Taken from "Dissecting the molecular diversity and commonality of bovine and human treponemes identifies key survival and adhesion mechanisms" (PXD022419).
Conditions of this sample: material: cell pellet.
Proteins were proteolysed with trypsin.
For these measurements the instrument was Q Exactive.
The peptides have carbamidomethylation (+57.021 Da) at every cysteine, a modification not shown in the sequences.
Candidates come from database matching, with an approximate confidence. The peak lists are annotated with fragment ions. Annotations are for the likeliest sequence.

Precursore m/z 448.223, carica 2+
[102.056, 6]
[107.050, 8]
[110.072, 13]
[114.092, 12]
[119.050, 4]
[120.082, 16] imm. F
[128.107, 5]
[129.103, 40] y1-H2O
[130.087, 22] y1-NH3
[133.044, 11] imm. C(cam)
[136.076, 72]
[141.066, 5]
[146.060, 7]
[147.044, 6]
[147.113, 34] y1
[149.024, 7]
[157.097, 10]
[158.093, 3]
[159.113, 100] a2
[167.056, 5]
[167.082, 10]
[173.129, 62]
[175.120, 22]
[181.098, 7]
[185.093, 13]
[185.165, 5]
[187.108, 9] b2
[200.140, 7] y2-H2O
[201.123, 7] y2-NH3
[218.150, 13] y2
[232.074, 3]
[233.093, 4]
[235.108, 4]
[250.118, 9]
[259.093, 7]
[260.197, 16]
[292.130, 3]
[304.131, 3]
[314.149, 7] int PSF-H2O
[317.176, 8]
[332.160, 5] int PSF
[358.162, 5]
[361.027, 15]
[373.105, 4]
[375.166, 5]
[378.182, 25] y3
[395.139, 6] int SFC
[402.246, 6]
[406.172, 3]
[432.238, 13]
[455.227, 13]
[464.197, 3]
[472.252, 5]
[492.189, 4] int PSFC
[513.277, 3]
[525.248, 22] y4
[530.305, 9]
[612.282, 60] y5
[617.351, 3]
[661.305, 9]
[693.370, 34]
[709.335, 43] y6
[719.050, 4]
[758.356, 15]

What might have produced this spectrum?
SVPSFCAK
Confidence in the match: 99%
Likely co-fragmented peptide: KGTANIPNDAWR [z=3] - 175.12 y1; 432.24 y3; 472.25 b5; 661.31 y5; 758.36 y6